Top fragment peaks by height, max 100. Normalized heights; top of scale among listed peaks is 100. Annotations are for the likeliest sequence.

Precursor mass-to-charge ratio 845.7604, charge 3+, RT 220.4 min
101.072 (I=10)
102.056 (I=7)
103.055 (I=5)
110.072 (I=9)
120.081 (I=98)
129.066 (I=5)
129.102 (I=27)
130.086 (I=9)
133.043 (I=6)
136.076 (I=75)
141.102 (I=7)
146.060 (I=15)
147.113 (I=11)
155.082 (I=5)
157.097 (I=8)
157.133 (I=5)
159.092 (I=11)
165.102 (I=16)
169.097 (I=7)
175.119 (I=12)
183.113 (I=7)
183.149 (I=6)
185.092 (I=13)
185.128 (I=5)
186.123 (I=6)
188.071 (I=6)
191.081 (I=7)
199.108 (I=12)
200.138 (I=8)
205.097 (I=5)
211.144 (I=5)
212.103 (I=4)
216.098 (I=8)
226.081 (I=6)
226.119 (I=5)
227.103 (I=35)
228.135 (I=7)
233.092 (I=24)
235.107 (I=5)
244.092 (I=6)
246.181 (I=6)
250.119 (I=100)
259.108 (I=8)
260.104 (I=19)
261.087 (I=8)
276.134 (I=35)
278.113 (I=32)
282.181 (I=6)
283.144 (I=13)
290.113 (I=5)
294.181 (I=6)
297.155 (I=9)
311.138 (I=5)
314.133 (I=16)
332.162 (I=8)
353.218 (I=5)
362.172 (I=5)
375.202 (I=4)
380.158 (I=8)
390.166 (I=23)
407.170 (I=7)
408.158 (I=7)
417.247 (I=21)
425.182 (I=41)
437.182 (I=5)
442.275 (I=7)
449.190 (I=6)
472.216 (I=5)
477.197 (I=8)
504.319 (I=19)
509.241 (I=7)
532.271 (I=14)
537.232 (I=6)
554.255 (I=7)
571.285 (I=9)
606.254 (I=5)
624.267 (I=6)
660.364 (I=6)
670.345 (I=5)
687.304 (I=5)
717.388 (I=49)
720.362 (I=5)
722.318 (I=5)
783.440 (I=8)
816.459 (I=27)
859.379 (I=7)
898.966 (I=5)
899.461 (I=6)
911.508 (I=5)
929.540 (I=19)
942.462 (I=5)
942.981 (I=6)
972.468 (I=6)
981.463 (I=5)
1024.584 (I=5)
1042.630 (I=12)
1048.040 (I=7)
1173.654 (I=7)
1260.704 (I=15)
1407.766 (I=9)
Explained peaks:
ion	m/z
Q immonium	101.072
E immonium	102.056
F immonium	120.081
y1-H2O	129.102
y1-NH3	130.086
Y immonium	136.076
y1	147.113
VG internal	157.097
SP internal	185.092
GK internal	186.123
PE-CO internal	199.108
QV-CO internal	200.138
PE internal	227.103
QV internal	228.135
FS internal	235.107
y2	246.181
a2	250.119
b2-H2O	260.104
b2-NH3	261.087
FQ internal	276.134
b2	278.113
YF-CO internal	283.144
YF internal	311.138
SPE internal	314.133
SML internal	332.162
FQV internal	375.202
PEY internal	390.166
b3-H2O	407.170
b3-NH3	408.158
y4	417.247
b3	425.182
SPEY internal	477.197
y5	532.271
PEYF internal	537.232
PEYFS internal	624.267
y6	660.364
y7	717.388
b6-NH3	722.318
y8	816.459
y16²⁺	898.966
y16²⁺ iso1	899.461
y9	929.540
y10	1042.630
y11	1173.654
y12	1260.704
y13	1407.766
Proposed sequence: NYFQVSPEYFSMLLVGKDGNVK (0.99)
PTMs: none
Calculated monoisotopic mass: 2534.2515 Da
Cleavages seen: 15 of 21
Measured neutral mass: 2534.259 Da

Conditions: The sample was prepared from Homo sapiens. Cells fractionated into secreted, cytoplasmic and nuclear fractions; nuclear proteins digested; data-dependent bottom-up LC-MS/MS on Q Exactive Orbitrap; MaxQuant label-free quantification. Experimental condition: material: primary fibroblasts; treatment: untreated control; extract: nuclear protein fraction; method: LC-MS/MS Q Exactive, data-dependent, label-free. Proteins were digested with trypsin. These are HCD spectra.